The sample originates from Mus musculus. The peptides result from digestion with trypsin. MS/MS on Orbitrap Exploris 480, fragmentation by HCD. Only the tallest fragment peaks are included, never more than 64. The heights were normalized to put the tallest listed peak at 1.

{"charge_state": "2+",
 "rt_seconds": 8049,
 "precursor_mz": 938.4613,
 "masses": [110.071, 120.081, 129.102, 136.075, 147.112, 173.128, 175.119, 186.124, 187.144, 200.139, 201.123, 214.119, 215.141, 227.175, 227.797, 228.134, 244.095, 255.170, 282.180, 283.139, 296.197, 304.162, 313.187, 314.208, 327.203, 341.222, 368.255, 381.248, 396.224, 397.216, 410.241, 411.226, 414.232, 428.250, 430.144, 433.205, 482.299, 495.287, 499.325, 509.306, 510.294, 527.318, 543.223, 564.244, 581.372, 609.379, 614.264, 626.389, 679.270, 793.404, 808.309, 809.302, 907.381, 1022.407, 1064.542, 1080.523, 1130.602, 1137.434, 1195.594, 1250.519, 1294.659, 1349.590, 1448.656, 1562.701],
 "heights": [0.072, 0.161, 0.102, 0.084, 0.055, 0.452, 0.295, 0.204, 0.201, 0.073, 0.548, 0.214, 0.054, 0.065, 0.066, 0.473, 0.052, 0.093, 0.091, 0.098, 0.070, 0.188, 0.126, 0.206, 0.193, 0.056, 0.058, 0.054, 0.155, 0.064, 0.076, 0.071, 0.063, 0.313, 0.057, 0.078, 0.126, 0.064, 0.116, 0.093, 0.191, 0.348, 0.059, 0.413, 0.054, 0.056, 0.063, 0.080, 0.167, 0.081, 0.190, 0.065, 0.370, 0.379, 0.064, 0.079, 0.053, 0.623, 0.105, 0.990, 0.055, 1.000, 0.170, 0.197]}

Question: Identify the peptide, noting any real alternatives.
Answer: SLINVVLDDVEDMEER (highly likely)

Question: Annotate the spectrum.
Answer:
| m/z | ion |
|---|---|
| 175.119 | y1 |
| 304.162 | y2 |
| 433.205 | y3 |
| 564.244 | y4 |
| 679.270 | y5 |
| 808.309 | y6 |
| 907.381 | y7 |
| 1022.407 | y8 |
| 1137.434 | y9 |
| 1250.519 | y10 |
| 1349.590 | y11 |
| 1448.656 | y12 |
| 1562.701 | y13 |
| 201.123 | b2 |
| 314.208 | b3 |
| 428.250 | b4 |
| 527.318 | b5 |
| 626.389 | b6 |
| 296.197 | b3-H2O |
| 410.241 | b4-H2O |
| 411.226 | b4-NH3 |
| 509.306 | b5-H2O |
| 510.294 | b5-NH3 |
| 1294.659 | b12-H2O |
| 173.128 | a2 |
| 499.325 | a5 |
| 186.124 | internal NV-CO |
| 200.139 | internal IN-CO |
| 214.119 | internal NV |
| 227.175 | internal LI |
| 228.134 | internal IN |
| 313.187 | internal NVV |
| 327.203 | internal INV |